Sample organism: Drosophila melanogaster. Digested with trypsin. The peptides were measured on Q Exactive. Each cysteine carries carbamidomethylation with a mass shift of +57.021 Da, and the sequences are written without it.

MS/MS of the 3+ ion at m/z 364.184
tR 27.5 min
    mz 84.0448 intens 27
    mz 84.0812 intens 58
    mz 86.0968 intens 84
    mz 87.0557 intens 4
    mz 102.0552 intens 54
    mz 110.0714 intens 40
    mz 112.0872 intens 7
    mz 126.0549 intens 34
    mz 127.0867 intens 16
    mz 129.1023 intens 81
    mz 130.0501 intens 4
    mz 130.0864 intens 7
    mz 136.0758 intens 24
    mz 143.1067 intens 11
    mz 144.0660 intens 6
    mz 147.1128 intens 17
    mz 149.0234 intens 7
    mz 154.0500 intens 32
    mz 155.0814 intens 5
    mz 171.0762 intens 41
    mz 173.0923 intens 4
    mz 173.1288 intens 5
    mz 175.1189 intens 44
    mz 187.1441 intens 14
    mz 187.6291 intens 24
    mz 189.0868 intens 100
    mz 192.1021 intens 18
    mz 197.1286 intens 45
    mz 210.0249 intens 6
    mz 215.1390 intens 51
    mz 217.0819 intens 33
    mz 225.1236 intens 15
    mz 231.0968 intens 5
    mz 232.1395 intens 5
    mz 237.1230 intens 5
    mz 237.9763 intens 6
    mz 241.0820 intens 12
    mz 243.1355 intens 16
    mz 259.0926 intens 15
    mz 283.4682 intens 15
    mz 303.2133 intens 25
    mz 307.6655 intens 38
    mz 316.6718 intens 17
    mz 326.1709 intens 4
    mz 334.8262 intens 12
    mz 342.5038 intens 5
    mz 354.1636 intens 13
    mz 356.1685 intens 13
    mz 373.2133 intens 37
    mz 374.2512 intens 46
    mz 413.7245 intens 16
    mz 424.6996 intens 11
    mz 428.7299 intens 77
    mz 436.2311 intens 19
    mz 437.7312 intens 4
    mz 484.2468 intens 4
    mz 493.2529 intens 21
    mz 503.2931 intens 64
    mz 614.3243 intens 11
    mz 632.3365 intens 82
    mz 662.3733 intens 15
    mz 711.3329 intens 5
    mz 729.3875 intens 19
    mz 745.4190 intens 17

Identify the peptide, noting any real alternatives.
SEELEEAKR, probability 99%

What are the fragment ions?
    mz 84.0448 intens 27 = immonium E-H2O
    mz 84.0812 intens 58 = immonium K-NH3
    mz 86.0968 intens 84 = immonium L/I
    mz 87.0557 intens 4 = unknown
    mz 102.0552 intens 54 = immonium E
    mz 110.0714 intens 40 = unknown
    mz 112.0872 intens 7 = immonium R-NH3
    mz 126.0549 intens 34 = unknown
    mz 127.0867 intens 16 = unknown
    mz 129.1023 intens 81 = unknown
    mz 130.0501 intens 4 = unknown
    mz 130.0864 intens 7 = unknown
    mz 136.0758 intens 24 = unknown
    mz 143.1067 intens 11 = unknown
    mz 144.0660 intens 6 = unknown
    mz 147.1128 intens 17 = unknown
    mz 149.0234 intens 7 = unknown
    mz 154.0500 intens 32 = unknown
    mz 155.0814 intens 5 = unknown
    mz 171.0762 intens 41 = unknown
    mz 173.0923 intens 4 = unknown
    mz 173.1288 intens 5 = unknown
    mz 175.1189 intens 44 = y1
    mz 187.1441 intens 14 = unknown
    mz 187.6291 intens 24 = y3++
    mz 189.0868 intens 100 = a2
    mz 192.1021 intens 18 = unknown
    mz 197.1286 intens 45 = unknown
    mz 210.0249 intens 6 = unknown
    mz 215.1390 intens 51 = internal EL-CO
    mz 217.0819 intens 33 = b2
    mz 225.1236 intens 15 = internal EL-H2O
    mz 231.0968 intens 5 = internal EE-CO
    mz 232.1395 intens 5 = unknown
    mz 237.1230 intens 5 = unknown
    mz 237.9763 intens 6 = unknown
    mz 241.0820 intens 12 = internal EE-H2O
    mz 243.1355 intens 16 = internal EL
    mz 259.0926 intens 15 = internal EE
    mz 283.4682 intens 15 = unknown
    mz 303.2133 intens 25 = y2
    mz 307.6655 intens 38 = y5-H2O++
    mz 316.6718 intens 17 = y5++
    mz 326.1709 intens 4 = unknown
    mz 334.8262 intens 12 = unknown
    mz 342.5038 intens 5 = unknown
    mz 354.1636 intens 13 = unknown
    mz 356.1685 intens 13 = unknown
    mz 373.2133 intens 37 = y6++
    mz 374.2512 intens 46 = y3
    mz 413.7245 intens 16 = unknown
    mz 424.6996 intens 11 = unknown
    mz 428.7299 intens 77 = y7-H2O++
    mz 436.2311 intens 19 = unknown
    mz 437.7312 intens 4 = y7++
    mz 484.2468 intens 4 = unknown
    mz 493.2529 intens 21 = y8-H2O++
    mz 503.2931 intens 64 = y4
    mz 614.3243 intens 11 = y5-H2O
    mz 632.3365 intens 82 = y5
    mz 662.3733 intens 15 = unknown
    mz 711.3329 intens 5 = unknown
    mz 729.3875 intens 19 = unknown
    mz 745.4190 intens 17 = y6

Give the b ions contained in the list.
b2.

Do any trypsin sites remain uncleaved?
The sequence shows 1: after K8.

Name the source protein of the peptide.
Myosin heavy chain, muscle (Mhc, P05661), residues 1382 to 1390; it is shared, with other genes numbering 1.